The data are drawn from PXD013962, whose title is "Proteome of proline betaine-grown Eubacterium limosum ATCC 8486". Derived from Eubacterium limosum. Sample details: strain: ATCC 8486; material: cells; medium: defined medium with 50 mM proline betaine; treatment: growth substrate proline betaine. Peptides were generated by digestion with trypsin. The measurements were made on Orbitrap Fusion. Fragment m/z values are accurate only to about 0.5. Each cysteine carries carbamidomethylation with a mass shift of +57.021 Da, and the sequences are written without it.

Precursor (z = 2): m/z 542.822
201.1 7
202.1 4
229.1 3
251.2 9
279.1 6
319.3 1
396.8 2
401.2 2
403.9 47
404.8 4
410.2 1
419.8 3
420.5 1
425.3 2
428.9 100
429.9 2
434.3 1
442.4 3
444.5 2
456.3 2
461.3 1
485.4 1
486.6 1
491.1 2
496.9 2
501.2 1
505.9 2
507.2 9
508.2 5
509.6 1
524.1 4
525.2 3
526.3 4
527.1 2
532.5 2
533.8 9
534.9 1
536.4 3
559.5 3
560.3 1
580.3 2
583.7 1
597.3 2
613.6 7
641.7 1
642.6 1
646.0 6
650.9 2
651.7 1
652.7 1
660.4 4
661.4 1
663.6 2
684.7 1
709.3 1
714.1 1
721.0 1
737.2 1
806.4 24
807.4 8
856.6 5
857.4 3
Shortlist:
1. LDPVTGTLIR - confident, 99%
Modifications: none | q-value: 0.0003 | Measured neutral mass: 1083.629 Da | Order taken from the database: L1-D2, P3-V4, G6-R10
Peak assignments: 559.5 is y_5, 660.4 is y_6, 856.6 is y_8, 428.9 is y_8 2+, 229.1 is b_2, 425.3 is b_4, 526.3 is b_5, 201.1 is a_2, 533.8 is prec-H2O 2+, 560.3 is y_5 iso1, 661.4 is y_6 iso1